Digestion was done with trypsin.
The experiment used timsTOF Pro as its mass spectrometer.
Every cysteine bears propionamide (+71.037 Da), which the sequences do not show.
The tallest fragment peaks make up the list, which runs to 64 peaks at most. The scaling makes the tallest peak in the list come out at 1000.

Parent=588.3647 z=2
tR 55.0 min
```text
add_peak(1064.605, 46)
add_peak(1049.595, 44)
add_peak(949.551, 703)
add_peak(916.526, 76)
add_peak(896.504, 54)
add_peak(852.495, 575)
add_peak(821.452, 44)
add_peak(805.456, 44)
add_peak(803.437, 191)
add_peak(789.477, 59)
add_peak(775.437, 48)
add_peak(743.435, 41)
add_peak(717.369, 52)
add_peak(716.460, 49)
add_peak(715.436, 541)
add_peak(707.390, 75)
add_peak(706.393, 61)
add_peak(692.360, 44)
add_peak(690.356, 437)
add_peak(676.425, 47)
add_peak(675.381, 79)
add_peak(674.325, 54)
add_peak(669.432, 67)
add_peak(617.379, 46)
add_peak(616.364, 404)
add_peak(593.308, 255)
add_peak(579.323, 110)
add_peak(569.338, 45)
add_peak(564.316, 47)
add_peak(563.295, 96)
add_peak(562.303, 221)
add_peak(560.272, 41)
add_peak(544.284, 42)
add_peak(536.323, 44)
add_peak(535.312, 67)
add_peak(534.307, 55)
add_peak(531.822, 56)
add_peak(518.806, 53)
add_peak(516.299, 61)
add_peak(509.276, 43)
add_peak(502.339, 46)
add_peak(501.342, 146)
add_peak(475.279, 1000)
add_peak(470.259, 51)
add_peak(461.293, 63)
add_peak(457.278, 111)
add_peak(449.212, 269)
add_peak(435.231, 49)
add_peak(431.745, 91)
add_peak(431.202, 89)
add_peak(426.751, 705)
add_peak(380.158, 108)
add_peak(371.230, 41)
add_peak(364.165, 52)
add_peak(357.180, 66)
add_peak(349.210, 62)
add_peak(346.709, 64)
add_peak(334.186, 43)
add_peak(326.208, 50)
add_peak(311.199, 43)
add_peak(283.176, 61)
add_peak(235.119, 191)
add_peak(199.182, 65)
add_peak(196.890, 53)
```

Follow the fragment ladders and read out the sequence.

Neutral mass 1174.715 Da (precursor m/z 588.3647, 2+).

y series, C-terminal residue first, counted from water plus a proton (19.018):
y 501.342: +482.324 = a stretch of undetermined residues
y 616.364: +115.022 = D
y 715.436: +99.072 = V
y 852.495: +137.059 = H
y 949.551: +97.056 = P
MH+ - last y ion: 226.17 = possibly L/I + L/I

b series, N-terminal residue first, counted from a proton (1.007):
b 461.293: +460.286 = a stretch of undetermined residues
b 675.381: +214.088 = tentatively D + V, order unknown
b 916.526: +241.145 = tentatively L/I + Q, order unknown
Subtract the last b ion from the whole peptide (MH+, less water): 241.19 = tentatively K + L/I, order unknown

Putting the steps together: [gap 226.17]PHVD[gap 241.145][gap 241.19]. This is not a full sequence.

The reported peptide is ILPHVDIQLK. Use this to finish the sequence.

Gap 226.17 -> IL (226.168)
Gap 241.145 -> IQ (241.143)
Gap 241.19 -> LK (241.179)
Calculated mass 1174.707 Da; observed 1174.715 Da.

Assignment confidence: almost certain
What each peak is: a2 = 199.182; internal PH = 235.119; internal PHV = 334.186; y6-18(2+) = 349.210; internal DIQ = 357.180; y3-17 = 371.230; y7(2+) = 426.751; internal PHVD = 449.212; b4 = 461.293; internal DIQL = 470.259; y8(2+) = 475.279; y4 = 501.342; y9(2+) = 531.822; internal PHVDI = 562.303; y5 = 616.364; b6 = 675.381; internal PHVDIQ = 690.356; y6 = 715.436; y7 = 852.495; b8 = 916.526; y8 = 949.551